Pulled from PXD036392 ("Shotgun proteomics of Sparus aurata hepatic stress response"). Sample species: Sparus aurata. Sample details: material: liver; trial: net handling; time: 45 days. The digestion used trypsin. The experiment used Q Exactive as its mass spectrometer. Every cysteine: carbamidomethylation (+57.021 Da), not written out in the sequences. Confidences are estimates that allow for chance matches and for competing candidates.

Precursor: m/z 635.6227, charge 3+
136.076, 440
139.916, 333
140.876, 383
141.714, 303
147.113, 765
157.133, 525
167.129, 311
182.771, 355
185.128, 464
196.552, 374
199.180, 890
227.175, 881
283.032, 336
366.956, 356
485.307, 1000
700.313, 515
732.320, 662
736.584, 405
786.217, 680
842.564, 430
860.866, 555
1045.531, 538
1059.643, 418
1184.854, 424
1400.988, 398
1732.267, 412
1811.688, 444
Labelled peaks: 136.08: imm Y | 147.11: y1 | 157.13: a2 | 185.13: b2 | 700.31: y6 | 732.32: y12^2+ | 860.87: y14^2+
Peptide: LAEQAERYEDMAGYMK - 90%
Modifications: none
Monoisotopic mass: 1903.8444 Da
Precursor error: +1.0 ppm
Share of listed intensity explained: 29%
Cleavages seen: 4 of 15
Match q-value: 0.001
Precursor neutral mass: 1903.846 Da
Stretches of unproven order: L1-A2, E3-Q4, A5-D10, M11-M15